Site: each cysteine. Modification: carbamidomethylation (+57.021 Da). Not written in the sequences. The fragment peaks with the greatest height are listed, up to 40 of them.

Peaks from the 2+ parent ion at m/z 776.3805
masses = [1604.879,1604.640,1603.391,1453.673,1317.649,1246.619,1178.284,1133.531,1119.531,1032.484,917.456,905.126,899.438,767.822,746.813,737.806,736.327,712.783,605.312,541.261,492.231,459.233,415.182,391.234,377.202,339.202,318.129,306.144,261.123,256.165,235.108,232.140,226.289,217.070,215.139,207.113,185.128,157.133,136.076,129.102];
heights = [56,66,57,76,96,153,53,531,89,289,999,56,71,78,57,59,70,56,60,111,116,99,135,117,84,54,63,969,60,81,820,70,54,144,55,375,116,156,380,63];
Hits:
1. YAALTDPSQLDTEK, probability 0.99
PTMs: none | Molecular formula: C67H106N16O26 | Monoisotopic mass: 1550.7464 Da | Mass error: +0.0 ppm | Matched intensity: 79% | Bond coverage: 8 of 13 | Protein match: Heat shock protein 90 (A0A0F7SUB3) | Residues: 48-61
Peak annotations:
m/z 377.202: y3
m/z 492.231: y4
m/z 605.312: y5
m/z 917.456: y8
m/z 459.233: y8++
m/z 1032.484: y9
m/z 1133.531: y10
m/z 1246.619: y11
m/z 1317.649: y12
m/z 235.108: b2
m/z 306.144: b3
m/z 129.102: y1-H2O
m/z 899.438: y8-H2O
m/z 207.113: a2
m/z 157.133: internal AL-CO
m/z 185.128: internal AL
m/z 215.139: internal LT
m/z 256.165: internal AAL
m/z 541.261: internal PSQLD
m/z 136.076: Y immonium

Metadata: The sample was obtained from Phaffia rhodozyma. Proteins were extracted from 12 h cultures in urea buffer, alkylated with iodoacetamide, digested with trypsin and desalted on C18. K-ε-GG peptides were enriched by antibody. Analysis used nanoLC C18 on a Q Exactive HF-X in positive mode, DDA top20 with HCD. The sample: strain: CBS 6938; genotype: wild type; material: cells; time: 12 h culture; extract: K-ε-GG ubiquitin remnant peptide enrichment. The peptides come from proteins digested with trypsin. The measurements used Q Exactive HF-X as the mass spectrometer and HCD for fragmentation.